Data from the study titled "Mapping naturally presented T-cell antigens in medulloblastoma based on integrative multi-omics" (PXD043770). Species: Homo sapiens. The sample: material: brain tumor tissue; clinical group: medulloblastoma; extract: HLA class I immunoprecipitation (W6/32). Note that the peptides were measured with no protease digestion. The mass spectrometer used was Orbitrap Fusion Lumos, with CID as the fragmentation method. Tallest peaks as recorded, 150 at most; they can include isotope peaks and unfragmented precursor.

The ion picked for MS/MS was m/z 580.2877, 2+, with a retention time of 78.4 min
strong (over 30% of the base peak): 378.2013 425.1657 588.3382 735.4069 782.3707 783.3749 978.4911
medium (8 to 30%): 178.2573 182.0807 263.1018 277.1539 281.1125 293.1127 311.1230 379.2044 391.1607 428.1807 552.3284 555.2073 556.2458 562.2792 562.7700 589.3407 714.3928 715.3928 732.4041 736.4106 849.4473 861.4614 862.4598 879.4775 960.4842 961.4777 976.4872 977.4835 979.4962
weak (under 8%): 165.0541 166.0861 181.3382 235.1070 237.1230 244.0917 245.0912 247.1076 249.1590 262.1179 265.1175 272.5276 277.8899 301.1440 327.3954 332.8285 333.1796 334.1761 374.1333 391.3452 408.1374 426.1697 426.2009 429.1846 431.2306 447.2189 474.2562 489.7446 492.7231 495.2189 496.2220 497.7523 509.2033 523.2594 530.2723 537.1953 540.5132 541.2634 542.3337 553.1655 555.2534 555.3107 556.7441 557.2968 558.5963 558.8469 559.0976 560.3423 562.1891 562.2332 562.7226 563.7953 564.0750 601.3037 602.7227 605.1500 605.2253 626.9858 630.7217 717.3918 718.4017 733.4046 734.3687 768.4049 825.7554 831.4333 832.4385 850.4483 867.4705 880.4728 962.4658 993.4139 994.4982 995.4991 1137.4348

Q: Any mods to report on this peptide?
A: No, there is none to report.

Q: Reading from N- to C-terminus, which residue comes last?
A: Tyrosine [Y].

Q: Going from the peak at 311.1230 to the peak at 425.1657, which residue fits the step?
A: It works out to 114.0427, which fits asparagine (N) (residue mass 114.0429).

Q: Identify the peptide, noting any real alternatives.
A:
1. IYTPIFNEY 0.99

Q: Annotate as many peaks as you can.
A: 782.3707 y6, 378.2013 b3, 735.4069 b6, 425.1657 y3, 588.3382 b5, 978.4911 b8, 783.3749 y6 M+1, 736.4106 b6 M+1, 293.1127 y2-H2O, 555.2073 y4-NH3, 979.4962 b8 M+1, 379.2044 b3 M+1, 589.3407 b5 M+1, 960.4842 b8-H2O, 391.1607 FNE internal, 277.1539 b2, 849.4473 b7, 182.0807 y1, 311.1230 y2, 244.0917 NE internal, 249.1590 a2, 262.1179 FN internal, 265.1175 YT internal, 426.1697 y3 M+1, 247.1076 YT-H2O internal, 717.3918 b6-H2O, 560.3423 a5, 718.4017 b6-H2O M+1, 408.1374 y3-NH3, 850.4483 b7 M+1, 831.4333 b7-H2O, 237.1230 YT-CO internal

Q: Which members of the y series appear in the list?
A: y1, y2, y3 and y6.